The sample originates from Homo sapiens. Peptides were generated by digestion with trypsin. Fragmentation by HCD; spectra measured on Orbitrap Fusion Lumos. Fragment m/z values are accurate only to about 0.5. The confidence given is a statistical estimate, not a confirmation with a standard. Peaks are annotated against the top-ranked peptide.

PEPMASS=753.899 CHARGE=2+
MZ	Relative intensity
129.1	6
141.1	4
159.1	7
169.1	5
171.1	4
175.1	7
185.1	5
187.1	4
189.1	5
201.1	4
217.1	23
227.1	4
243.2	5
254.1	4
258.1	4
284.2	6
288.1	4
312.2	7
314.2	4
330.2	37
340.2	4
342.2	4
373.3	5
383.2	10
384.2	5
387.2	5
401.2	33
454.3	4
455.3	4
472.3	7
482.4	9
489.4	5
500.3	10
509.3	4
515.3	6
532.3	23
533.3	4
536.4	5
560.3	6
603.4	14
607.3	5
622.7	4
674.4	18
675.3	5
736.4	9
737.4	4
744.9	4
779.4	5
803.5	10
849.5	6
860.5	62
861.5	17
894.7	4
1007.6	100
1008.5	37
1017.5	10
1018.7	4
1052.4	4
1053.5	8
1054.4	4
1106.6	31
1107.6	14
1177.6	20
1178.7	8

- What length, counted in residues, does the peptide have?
  Length: 14 residues.

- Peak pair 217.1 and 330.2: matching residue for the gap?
  The residue mass of leucine or isoleucine (L/I) is 113.1, which matches the gap of 113.1.

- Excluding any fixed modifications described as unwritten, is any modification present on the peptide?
  The answer is no.

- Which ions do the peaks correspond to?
  175.1 (y1), 288.1 (y2), 532.3 (y4), 603.4 (y5), 674.4 (y6), 803.5 (y7), 860.5 (y8), 1007.6 (y9), 1106.6 (y10), 1177.6 (y11), 217.1 (b2), 330.2 (b3), 401.2 (b4), 500.3 (b5), 515.3 (y4-NH3), 312.2 (b3-H2O), 383.2 (b4-H2O), 482.4 (b5-H2O), 189.1 (a2), 373.3 (a4), 472.3 (a5), 744.9 (prec-H2O^2), 533.3 (y4 isotope), 675.3 (y6 isotope), 861.5 (y8 isotope), 1008.5 (y9 isotope), 1107.6 (y10 isotope), 1178.7 (y11 isotope)

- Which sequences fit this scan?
  SELAVFGEAAPFLR (secure, 99%)